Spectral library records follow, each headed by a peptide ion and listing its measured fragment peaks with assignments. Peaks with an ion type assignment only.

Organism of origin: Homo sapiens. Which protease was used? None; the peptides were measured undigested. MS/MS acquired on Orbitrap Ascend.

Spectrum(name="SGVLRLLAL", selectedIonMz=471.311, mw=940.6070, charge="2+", ms2=[(117.066, 3, "a2"), (132.102, 25, "y1"), (145.061, 4, "b2"), (185.129, 4, "y2-H2O"), (199.181, 9, "int(LL-CO)"), (203.139, 27, "y2"), (227.176, 5, "int(LL)"), (257.161, 2, "b5^2"), (357.214, 3, "b4"), (396.758, 3, "b8-H2O^2"), (399.284, 2, "y7^2"), (411.295, 3, "y4-H2O"), (426.285, 2, "int(GVLR)"), (513.314, 28, "b5"), (585.409, 25, "y5"), (598.405, 9, "a6"), (626.399, 40, "b6"), (698.494, 89, "y6"), (711.492, 73, "a7"), (739.483, 100, "b7"), (782.526, 27, "a8"), (797.562, 20, "y7"), (810.521, 98, "b8"), (854.579, 18, "y8")])
Probability correct: 99%